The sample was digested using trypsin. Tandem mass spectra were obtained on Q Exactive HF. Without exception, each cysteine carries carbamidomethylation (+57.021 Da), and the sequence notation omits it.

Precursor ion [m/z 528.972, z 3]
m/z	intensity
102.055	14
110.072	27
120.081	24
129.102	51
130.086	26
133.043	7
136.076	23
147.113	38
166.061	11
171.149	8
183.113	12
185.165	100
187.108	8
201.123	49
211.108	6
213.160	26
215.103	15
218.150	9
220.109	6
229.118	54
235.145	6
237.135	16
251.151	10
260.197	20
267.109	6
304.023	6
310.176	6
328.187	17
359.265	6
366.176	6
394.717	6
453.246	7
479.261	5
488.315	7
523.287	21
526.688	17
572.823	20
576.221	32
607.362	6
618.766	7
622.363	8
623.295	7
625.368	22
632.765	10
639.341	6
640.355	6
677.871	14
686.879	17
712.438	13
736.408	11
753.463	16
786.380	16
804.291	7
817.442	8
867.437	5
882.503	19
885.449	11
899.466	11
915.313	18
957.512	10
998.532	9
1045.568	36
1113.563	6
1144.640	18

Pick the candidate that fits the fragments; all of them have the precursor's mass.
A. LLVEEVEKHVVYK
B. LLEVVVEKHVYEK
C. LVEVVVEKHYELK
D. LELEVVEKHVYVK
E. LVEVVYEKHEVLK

(E)

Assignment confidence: 99%
Fragment assignments: imm E 102.055; imm H 110.072; y1-H2O+ 129.102; y1-NH3+ 130.086; imm Y 136.076; y1+ 147.113; a2+ 185.165; internal VE-CO 201.123; internal VE-H2O 211.108; b2+ 213.160; internal VE 229.118; y2+ 260.197; internal HE 267.109; internal VEV-H2O 310.176; internal VEV 328.187; y3+ 359.265; internal HEV 366.176; internal HEVL 479.261; y8++ 523.287; y9++ 572.823; y5-H2O+ 607.362; y10++ 622.363; y5+ 625.368; y11-H2O++ 677.871; y11++ 686.879; y12++ 736.408; y6+ 753.463; y7+ 882.503; y8+ 1045.568; y9+ 1144.640